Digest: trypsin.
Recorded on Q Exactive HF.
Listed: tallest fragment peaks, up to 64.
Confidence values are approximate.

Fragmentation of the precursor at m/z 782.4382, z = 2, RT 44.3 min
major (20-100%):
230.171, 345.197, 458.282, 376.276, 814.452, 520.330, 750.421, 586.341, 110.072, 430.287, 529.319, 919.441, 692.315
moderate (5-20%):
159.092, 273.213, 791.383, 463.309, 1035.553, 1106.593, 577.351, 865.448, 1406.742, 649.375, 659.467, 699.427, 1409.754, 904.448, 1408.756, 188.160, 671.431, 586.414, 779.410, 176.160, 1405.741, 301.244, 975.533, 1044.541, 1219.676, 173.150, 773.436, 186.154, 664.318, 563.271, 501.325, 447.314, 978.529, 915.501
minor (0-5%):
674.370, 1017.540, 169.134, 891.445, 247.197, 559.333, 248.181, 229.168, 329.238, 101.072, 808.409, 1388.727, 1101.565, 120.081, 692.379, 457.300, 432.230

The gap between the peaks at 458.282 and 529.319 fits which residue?
That is a gap of 71.037, so it matches alanine (A) (residue mass 71.037).

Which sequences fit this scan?
[TMT6plex]-DIAGLDTEGSK[TMT6plex] (prob. 0.99)

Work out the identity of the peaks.
230.171 whole tag | 345.197 b1 | 376.276 y1 | 430.287 a2 | 458.282 b2 | 463.309 y2 | 501.325 a3 | 520.330 y3 | 529.319 b3 | 586.341 b4 | 649.375 y4 | 671.431 a5 | 699.427 b5 | 750.421 y5 | 773.436 p-H2O++ | 814.452 b6 | 865.448 y6 | 915.501 b7 | 978.529 y7 | 1017.540 y8-H2O | 1035.553 y8 | 1044.541 b8 | 1101.565 b9 | 1106.593 y9 | 1219.676 y10
Looks chimeric with: [TMT6plex]-DSMEVQWHEPVSDGGSK[TMT6plex] [z=3] - 432.230 b2 | 563.271 b3 | 577.351 y4 | 692.315 b4 | 692.379 y5 | 779.410 y6 | 791.383 b5 | 919.441 b6 | 975.533 y8